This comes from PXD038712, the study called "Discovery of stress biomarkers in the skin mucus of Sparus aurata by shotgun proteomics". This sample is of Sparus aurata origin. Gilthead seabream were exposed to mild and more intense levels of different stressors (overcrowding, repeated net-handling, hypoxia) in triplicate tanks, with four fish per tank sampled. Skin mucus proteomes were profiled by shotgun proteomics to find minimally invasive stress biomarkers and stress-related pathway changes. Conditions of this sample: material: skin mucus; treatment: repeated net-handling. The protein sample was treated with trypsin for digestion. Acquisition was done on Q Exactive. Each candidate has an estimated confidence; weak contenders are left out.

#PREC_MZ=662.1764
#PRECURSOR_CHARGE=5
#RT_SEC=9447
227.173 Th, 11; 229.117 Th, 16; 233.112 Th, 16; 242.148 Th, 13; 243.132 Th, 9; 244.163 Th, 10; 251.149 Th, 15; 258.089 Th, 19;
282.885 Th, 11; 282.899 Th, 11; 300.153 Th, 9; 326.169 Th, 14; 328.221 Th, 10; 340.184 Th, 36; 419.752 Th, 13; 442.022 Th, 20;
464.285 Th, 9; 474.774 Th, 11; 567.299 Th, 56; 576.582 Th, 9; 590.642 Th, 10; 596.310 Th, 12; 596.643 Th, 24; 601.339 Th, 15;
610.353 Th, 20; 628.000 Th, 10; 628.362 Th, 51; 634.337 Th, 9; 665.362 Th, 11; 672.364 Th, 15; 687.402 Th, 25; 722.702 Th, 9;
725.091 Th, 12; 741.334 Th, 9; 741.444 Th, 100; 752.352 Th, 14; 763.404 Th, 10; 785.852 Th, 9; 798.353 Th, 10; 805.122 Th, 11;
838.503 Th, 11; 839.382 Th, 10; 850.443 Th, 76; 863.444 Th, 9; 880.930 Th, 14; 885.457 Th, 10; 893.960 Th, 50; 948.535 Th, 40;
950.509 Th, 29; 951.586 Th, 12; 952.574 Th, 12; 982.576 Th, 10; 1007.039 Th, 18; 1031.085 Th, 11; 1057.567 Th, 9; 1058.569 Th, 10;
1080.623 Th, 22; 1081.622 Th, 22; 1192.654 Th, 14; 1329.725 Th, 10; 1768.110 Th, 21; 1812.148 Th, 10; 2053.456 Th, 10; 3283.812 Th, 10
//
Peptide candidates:
1. KGELSIIPIELTLLSPC(+57.02)LHMLPHLHFGLK | secure, 99%
Modifications: carbamidomethylation on C17
Calculated mass: 3305.8396 Da
Error: +1.8 ppm
Share of listed intensity explained: 66%
Source protein: Lysine--tRNA ligase (KARS1, A0A671XKX2)
Residues: 213-241
Protein's organism: Sparus aurata
Observed mass: 3305.846 Da
Fragment annotation: int. II (227.173) | int. EL (243.132) | int. LH (251.149) | int. PC(+57.02) (258.089) | int. GEL (300.153) | int. LTL (328.221) | int. PIE (340.184) | b8++ (419.752) | y4+ (464.285) | y8++ (474.774) | y14+++ (567.299) | y15+++ (596.310) | y15+++ iso1 (596.643) | y5+ (601.339) | b6-H2O+ (610.353) | b6+ (628.362) | y11++ (665.362) | b7+ (741.444) | int. PC(+57.02)LHML (752.352) | b8+ (838.503) | y14++ (850.443) | y15++ (893.960) | y8+ (948.535) | y16++ (950.509) | b9+ (951.586) | y17++ (1007.039) | y18++ (1057.567) | b10+ (1080.623) | b10+ iso1 (1081.622) | y10+ (1192.654) | y11+ (1329.725)